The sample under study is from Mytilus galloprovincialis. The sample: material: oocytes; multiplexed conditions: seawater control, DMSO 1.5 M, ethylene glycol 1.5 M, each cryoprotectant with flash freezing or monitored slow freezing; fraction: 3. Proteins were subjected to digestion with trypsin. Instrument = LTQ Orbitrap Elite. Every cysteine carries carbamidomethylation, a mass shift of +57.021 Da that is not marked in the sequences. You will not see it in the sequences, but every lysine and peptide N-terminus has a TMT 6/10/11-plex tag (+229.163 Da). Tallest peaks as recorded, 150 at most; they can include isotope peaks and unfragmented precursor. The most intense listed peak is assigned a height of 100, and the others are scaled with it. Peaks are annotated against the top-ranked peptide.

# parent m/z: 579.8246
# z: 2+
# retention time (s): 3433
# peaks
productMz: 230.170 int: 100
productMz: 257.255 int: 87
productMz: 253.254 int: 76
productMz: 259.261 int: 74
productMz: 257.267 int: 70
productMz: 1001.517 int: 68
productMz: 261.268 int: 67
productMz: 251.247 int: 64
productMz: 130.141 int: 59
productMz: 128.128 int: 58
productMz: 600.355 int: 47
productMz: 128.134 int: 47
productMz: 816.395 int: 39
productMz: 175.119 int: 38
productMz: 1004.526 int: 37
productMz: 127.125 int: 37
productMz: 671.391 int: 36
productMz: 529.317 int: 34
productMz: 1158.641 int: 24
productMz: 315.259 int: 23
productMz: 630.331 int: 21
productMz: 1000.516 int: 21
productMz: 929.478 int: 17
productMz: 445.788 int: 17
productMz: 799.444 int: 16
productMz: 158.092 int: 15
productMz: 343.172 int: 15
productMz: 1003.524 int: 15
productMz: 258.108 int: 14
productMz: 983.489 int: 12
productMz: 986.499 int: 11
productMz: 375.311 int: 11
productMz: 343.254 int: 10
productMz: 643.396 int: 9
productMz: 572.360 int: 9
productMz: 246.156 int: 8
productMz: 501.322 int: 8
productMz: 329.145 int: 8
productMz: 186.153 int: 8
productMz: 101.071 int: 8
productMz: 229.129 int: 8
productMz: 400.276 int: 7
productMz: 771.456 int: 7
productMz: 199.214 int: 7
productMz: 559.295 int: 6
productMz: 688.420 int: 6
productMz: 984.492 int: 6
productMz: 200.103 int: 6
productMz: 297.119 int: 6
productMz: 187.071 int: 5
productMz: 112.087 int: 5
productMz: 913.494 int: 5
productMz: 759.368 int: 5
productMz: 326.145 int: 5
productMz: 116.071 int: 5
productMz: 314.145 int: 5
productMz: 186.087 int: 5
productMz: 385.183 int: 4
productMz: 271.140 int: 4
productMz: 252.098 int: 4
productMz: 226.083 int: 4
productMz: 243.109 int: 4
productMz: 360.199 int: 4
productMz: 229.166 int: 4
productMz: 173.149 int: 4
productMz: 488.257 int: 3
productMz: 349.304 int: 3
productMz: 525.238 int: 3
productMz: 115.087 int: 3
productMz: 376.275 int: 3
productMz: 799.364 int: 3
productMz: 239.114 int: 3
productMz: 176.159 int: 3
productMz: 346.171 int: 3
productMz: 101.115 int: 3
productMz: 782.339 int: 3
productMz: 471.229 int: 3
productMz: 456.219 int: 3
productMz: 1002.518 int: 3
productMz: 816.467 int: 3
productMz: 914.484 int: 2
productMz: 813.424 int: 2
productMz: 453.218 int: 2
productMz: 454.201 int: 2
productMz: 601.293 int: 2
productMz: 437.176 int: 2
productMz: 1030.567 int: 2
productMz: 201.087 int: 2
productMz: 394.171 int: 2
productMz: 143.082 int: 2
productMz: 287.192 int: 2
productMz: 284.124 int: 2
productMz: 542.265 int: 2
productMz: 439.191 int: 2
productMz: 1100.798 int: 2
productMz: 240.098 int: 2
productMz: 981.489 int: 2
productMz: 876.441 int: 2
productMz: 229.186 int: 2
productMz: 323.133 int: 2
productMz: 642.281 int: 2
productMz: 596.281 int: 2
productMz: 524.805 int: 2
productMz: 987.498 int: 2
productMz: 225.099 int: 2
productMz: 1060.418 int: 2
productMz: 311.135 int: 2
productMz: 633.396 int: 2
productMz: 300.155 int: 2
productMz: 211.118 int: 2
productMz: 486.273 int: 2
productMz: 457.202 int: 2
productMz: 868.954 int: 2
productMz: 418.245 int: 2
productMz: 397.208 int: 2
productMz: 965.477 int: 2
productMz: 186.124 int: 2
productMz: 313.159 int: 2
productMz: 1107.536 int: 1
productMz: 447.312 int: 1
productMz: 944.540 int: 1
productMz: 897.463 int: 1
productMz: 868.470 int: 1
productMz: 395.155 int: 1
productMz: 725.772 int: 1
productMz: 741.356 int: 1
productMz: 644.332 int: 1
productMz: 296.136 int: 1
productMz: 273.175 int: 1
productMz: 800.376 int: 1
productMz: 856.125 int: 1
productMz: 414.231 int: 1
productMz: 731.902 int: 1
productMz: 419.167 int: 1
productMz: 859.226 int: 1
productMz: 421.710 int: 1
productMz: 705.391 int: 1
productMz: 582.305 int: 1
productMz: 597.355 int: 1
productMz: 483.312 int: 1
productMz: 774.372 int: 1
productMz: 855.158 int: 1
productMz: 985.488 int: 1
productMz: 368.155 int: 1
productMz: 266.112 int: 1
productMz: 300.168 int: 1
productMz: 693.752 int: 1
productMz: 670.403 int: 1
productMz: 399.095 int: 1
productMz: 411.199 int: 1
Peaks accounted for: 101.071 immonium Q; 112.087 immonium R-NH3; 127.125 reporter ion; 128.128 reporter ion; 128.134 reporter ion; 130.141 reporter ion; 158.092 y1-NH3; 175.119 y1; 229.129 y2-NH3; 230.170 whole tag; 240.098 internal GEA-H2O; 246.156 y2; 258.108 internal GEA; 271.140 internal AAQ; 314.145 internal AQN; 315.259 a1; 329.145 internal GEAA; 343.172 y3-NH3; 343.254 b1; 360.199 y3; 385.183 internal AAQN; 400.276 b2; 471.229 y4-NH3; 488.257 y4; 501.322 a3; 529.317 b3; 542.265 y5-NH3; 559.295 y5; 572.360 a4; 600.355 b4; 630.331 y6; 643.396 a5; 671.391 b5; 741.356 y7-H2O; 759.368 y7; 771.456 a6; 799.364 y8-NH3; 799.444 b6; 816.395 y8; 913.494 b7; 1158.641 precursor
Candidates, best first:
* IGEAAQNAR | 99%
Mods: only the fixed ones
Molecular formula: C45[13C]4H84N15[15N]O16
Monoisotopic mass: 1157.6356 Da
Mass error: -0.8 ppm
Intensity explained: 47%
Bond coverage: 8 of 8
Observed mass: 1157.635 Da
Residues the ladder does not order: none